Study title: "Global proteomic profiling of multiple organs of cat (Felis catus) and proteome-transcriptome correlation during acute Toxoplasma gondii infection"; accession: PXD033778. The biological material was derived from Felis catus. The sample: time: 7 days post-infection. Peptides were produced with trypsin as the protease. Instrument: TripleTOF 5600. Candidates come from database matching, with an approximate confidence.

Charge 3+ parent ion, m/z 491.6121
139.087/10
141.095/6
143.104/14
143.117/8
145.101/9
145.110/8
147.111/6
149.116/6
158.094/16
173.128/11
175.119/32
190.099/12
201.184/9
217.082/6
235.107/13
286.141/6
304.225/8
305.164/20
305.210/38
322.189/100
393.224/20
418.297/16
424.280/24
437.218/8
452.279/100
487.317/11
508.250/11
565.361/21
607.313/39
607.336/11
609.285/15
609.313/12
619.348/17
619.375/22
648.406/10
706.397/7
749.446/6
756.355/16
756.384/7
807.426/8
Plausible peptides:
  [+304.2054]-FITTVGIDFR, 90%
Modified residues: an iTRAQ 8-plex tag on the N-terminus | Molecular formula: C62[13C]7H109N16[15N]O18 | Precursor error: -13.4 ppm
Explained peaks:
y1-17	158.094
y1	175.119
int(GID)	286.141
y2-17	305.164
whole tag	305.210
y2	322.189
a1	424.280
y3	437.218
b1	452.279
b2	565.361
y5	607.313
b3-18	648.406
y6	706.397
b4-18	749.446
y7	807.426